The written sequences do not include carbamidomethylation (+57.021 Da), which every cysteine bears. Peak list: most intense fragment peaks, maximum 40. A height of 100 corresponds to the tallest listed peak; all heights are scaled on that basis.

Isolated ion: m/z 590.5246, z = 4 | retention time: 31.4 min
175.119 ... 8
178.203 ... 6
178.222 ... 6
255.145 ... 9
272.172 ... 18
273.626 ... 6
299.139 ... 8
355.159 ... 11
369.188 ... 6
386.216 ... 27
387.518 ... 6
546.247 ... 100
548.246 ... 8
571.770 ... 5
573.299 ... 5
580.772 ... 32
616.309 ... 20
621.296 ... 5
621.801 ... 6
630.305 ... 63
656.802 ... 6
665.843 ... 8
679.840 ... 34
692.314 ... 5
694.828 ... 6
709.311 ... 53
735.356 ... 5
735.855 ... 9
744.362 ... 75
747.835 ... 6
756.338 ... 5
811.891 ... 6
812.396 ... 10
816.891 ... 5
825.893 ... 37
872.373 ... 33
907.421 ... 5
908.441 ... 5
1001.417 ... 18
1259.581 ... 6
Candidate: TKEEYRHSEVVEYYCNPR
Conf.: 0.99
Not ruled out: none
Calculated mass: 2358.0699 Da
Mass error: -0.3 ppm
Matched intensity: 83%
Bond coverage: 9 of 17
Source protein: Complement factor H (EGK_01830, G7MF07)
Location: 618-635
Species: Macaca mulatta
Observed mass: 2358.069 Da
Order not fixed by the main ion series: T1-E9
Peak labels: 175.119 -> y1; 255.145 -> y2-NH3; 272.172 -> y2; 273.626 -> y4 2+; 355.159 -> y5 2+; 369.188 -> y3-NH3; 386.216 -> y3; 387.518 -> b9 3+; 546.247 -> y4; 571.770 -> b9-H2O 2+; 580.772 -> b9 2+; 621.296 -> b10-H2O 2+; 621.801 -> b10-H2O 2+ M+1; 630.305 -> b10 2+; 679.840 -> b11 2+; 709.311 -> y5; 735.356 -> b12-H2O 2+; 735.855 -> b12-NH3 2+; 744.362 -> b12 2+; 816.891 -> b13-H2O 2+; 825.893 -> b13 2+; 872.373 -> y6; 907.421 -> b14 2+; 1001.417 -> y7

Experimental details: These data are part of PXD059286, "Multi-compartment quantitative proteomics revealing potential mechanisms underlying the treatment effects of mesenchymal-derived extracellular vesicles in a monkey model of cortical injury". The sample analysed here came from Macaca mulatta. Sample conditions: material: depleted plasma; health: cortical injury of primary motor cortex; time: 14 days after injury (before second infusion). The digestion used trypsin. Spectra were acquired by HCD fragmentation; the instrument was Orbitrap Fusion Lumos.